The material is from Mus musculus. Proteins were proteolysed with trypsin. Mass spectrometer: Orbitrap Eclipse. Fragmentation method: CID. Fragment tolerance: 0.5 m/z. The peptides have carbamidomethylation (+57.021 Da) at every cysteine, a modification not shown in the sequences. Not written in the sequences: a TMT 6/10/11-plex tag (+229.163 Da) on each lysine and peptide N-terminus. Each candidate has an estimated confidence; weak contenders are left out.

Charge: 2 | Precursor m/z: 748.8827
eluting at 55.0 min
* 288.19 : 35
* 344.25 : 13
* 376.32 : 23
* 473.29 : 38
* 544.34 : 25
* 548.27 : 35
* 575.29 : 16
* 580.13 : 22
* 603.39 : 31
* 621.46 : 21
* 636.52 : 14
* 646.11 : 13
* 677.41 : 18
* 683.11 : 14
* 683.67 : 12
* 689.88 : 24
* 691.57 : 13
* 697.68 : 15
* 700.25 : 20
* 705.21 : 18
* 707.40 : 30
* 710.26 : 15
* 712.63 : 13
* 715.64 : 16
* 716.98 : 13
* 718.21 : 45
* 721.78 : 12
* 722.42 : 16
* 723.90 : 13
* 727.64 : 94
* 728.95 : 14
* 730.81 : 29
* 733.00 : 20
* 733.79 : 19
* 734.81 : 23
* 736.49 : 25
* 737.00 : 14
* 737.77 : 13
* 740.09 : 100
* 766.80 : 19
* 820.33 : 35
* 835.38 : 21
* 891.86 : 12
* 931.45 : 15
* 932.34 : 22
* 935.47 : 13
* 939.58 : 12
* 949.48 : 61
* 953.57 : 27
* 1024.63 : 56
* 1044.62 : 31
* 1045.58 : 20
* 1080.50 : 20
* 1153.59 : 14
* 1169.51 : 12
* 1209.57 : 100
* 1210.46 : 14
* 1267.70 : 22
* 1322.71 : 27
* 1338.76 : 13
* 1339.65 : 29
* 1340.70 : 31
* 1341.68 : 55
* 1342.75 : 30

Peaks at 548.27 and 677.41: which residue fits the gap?
Peak-to-peak difference 129.14; matches glutamate (E), residue mass 129.04.

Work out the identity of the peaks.
y2	288.19
b1	344.25
b2	473.29
b3	544.34
y4	548.27
y5	677.41
b4	707.40
prec-H2O 2+	740.09
b5	820.33
b6-H2O	931.45
y7-H2O	935.47
b6	949.48
y7	953.57
y8	1024.63
b7	1080.50
y9	1153.59
b8	1209.57
b8 isotope	1210.46
b9	1322.71

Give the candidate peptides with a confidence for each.
NEAYLEMELR
Confidence in the match: confident, 99%

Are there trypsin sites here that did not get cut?
The peptide contains none.

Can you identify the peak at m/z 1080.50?
For m/z 1080.50, the assignment is b7: the first 7 residues (NEAYLEM), charge 1+.